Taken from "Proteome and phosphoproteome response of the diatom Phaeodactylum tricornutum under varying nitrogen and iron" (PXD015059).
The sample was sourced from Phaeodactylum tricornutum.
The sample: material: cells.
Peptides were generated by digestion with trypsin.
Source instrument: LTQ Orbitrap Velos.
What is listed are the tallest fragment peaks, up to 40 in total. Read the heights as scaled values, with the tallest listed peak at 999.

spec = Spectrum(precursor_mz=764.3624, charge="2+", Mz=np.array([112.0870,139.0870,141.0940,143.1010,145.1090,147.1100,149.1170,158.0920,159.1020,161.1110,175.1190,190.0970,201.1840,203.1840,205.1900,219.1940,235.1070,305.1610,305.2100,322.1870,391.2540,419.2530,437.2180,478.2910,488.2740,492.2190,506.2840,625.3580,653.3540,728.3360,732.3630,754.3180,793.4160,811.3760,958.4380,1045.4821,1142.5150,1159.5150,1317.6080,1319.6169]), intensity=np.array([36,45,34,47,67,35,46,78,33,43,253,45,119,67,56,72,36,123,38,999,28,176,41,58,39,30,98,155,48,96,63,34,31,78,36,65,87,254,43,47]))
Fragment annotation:
| m/z | ion |
|---|---|
| 112.0870 | Imm-R-17 |
| 158.0920 | y1-17 |
| 175.1190 | y1 |
| 235.1070 | int(SF) |
| 305.1610 | y2-17 |
| 305.2100 | cleaved tag |
| 322.1870 | y2 |
| 419.2530 | b1 |
| 437.2180 | y3 |
| 478.2910 | a2 |
| 488.2740 | b2-18 |
| 506.2840 | b2 |
| 625.3580 | a3 |
| 653.3540 | b3 |
| 728.3360 | y6 |
| 732.3630 | precursor-64^2+ |
| 793.4160 | b5-64 |
| 811.3760 | y7-64 |
| 958.4380 | y8-64 |
Peptide call: (+304.21)-NSFM(+15.99)GFSDFR
Conf.: 99%
Theoretical neutral mass: 1526.7131 Da; Mass error: -1.8 ppm; Explained intensity: 66%; Source protein: Uncharacterized protein (PTTT1_LOCUS26361, A0A8J9X458); Residues: 1-10; Protein's organism: Phaeodactylum tricornutum; Observed mass: 1526.710 Da